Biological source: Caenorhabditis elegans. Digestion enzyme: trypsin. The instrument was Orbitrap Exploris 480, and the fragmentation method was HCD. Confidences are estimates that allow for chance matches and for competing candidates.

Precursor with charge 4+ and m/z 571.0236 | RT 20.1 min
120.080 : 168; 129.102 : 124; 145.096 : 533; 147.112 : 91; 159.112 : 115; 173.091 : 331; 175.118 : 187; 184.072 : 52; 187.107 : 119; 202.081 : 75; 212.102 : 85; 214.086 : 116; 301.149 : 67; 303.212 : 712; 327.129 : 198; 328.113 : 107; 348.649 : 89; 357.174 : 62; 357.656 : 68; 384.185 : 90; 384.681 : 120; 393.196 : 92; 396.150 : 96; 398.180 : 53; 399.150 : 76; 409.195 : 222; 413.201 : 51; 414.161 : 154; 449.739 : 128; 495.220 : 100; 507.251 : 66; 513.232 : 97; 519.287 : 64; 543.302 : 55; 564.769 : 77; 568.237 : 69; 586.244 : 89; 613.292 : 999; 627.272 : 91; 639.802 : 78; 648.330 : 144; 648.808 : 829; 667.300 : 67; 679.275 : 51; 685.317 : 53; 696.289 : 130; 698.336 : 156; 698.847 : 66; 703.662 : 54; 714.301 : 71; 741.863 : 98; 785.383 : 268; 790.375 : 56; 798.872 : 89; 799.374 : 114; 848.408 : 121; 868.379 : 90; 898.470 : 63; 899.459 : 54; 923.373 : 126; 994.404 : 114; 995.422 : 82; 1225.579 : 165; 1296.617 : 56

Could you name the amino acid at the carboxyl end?
Arginine [R].

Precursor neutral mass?
2280.065 Da, found by subtracting 1.00728 from the m/z and multiplying the difference by 4.

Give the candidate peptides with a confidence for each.
TAPNDSVNSVAPDDIHETDKR
Confidence in the match: secure

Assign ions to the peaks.
a2 145.10
int SV-CO 159.11
b2 173.09
y1 175.12
int NS-H2O 184.07
int SV 187.11
int NS 202.08
int PN 212.10
int SVN 301.15
y2 303.21
int PND 327.13
int PDD 328.11
b4 384.19
y6-NH3²⁺ 384.68
y6²⁺ 393.20
int APDD 399.15
y10³⁺ 409.20
int PNDS 414.16
y7²⁺ 449.74
int DIHE 495.22
y8²⁺ 507.25
int PNDSV 513.23
y4 519.29
y9²⁺ 564.77
b6-H2O 568.24
b6 586.24
y10²⁺ 613.29
int PNDSVN 627.27
y11-H2O²⁺ 639.80
y5 648.33
y11²⁺ 648.81
b7-H2O 667.30
b7 685.32
y12²⁺ 698.34
y19³⁺ 703.66
y13²⁺ 741.86
y6 785.38
y14-NH3²⁺ 790.38
y14²⁺ 798.87
y14²⁺ isotope 799.37
y15²⁺ 848.41
b9-H2O 868.38
y7 898.47
y10 1225.58
y11 1296.62

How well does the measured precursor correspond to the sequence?
Referenced to the computed m/z of 571.0227, the error is +1.5 ppm.